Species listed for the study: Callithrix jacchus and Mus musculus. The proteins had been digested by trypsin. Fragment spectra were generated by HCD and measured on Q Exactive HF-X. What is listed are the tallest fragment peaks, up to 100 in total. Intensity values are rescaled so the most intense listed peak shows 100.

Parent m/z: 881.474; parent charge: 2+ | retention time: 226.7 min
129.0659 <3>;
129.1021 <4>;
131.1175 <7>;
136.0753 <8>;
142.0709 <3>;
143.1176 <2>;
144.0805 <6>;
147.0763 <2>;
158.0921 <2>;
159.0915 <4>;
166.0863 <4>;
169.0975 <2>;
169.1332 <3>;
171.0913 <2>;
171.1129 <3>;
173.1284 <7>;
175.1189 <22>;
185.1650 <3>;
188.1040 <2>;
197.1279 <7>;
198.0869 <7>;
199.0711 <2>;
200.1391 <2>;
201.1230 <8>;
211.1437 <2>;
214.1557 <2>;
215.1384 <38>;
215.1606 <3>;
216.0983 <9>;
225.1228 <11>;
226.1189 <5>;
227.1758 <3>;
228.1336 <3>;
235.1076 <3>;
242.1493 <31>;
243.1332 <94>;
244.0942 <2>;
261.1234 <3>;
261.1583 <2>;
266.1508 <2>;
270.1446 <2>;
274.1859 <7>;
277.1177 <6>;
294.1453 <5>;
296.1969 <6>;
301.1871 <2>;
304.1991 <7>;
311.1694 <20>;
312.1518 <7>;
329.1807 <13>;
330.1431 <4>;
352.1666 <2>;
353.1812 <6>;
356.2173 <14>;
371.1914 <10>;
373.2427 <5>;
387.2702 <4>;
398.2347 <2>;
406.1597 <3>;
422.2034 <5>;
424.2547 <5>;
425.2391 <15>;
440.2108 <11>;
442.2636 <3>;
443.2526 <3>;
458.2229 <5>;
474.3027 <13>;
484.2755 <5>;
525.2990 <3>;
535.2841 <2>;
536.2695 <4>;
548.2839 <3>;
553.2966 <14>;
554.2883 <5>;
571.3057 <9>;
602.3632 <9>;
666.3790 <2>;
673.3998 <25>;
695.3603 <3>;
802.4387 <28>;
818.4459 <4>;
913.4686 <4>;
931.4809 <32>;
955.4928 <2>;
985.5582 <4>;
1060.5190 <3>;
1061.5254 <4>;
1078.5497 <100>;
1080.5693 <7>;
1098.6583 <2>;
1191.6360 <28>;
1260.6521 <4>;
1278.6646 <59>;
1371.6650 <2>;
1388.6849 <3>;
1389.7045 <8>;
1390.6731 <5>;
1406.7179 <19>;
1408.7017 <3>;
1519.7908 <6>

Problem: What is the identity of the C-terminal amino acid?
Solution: Arginine [R].

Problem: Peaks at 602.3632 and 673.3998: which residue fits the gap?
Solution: A gap of 71.0366 fits alanine (A), residue mass 71.0371.

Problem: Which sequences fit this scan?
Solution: IEIQSIFEEAQSLVR, confident

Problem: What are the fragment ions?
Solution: 158.0921 = y1-NH3, 173.1284 = internal SI-CO, 175.1189 = y1, 188.1040 = internal QS-CO, 198.0869 = internal QS-H2O, 201.1230 = internal SI, 214.1557 = internal IQ-CO, 215.1384 = a2, 216.0983 = internal QS, 225.1228 = b2-H2O, 242.1493 = internal IQ, 243.1332 = b2, 261.1583 = internal IF, 274.1859 = y2, 277.1177 = internal FE, 311.1694 = internal IQS-H2O, 329.1807 = internal IQS, 353.1812 = internal EIQ-H2O, 356.2173 = b3, 371.1914 = internal EIQ, 387.2702 = y3, 406.1597 = internal FEE, 442.2636 = internal IQSI, 458.2229 = internal EIQS, 474.3027 = y4, 484.2755 = b4, 553.2966 = b5-H2O, 571.3057 = b5, 602.3632 = y5, 666.3790 = b6-H2O, 673.3998 = y6, 802.4387 = y7, 913.4686 = y8-H2O, 931.4809 = y8, 1061.5254 = y9-NH3, 1078.5497 = y9, 1191.6360 = y10, 1260.6521 = y11-H2O, 1278.6646 = y11, 1389.7045 = y12-NH3, 1406.7179 = y12

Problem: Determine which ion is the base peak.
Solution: m/z 1078.5497 corresponds to y9, i.e. the last 9 residues (FEEAQSLVR), charge 1+.

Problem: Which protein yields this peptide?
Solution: BAG family molecular chaperone regulator 5 (BAG5, F7IA96, Callithrix jacchus), residues 131 to 145.

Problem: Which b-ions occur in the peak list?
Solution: b2, b3, b4 and b5.

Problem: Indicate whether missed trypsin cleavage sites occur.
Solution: The peptide contains none.